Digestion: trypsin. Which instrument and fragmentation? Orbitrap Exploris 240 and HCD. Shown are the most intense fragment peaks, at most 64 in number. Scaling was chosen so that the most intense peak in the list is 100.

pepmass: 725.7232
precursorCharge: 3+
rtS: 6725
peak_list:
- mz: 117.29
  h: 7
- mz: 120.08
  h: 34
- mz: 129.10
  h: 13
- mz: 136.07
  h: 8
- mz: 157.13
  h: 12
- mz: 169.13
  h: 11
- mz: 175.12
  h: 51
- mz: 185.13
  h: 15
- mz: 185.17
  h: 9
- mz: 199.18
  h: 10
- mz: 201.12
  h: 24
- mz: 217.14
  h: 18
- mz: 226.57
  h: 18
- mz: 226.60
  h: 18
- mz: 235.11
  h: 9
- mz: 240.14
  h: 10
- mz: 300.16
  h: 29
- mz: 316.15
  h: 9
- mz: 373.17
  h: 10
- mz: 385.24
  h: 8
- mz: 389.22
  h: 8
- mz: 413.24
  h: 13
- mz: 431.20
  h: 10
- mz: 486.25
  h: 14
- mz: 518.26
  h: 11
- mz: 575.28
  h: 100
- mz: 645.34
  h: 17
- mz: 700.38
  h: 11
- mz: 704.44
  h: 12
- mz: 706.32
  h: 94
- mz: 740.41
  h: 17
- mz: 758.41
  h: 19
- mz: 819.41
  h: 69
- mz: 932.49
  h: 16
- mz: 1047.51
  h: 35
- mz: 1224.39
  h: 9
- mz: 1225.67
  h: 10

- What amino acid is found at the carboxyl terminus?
  Residue: arginine (R).

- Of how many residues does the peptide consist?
  20 amino acid residues.

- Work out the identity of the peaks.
  175.12 y1, 389.22 y3, 518.26 y4, 575.28 y5, 706.32 y6, 819.41 y7, 932.49 y8, 1047.51 y9, 185.13 b2, 300.16 b3, 413.24 b4, 645.34 b6, 758.41 b7, 740.41 b7-H2O, 1225.67 b12-H2O, 157.13 a2, 201.12 int SI, 316.15 int SID, 373.17 int GSID, 431.20 int ADIM

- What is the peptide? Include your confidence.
  LADIMTILGSIDIIMGEVDR
Confidence: confident, 99%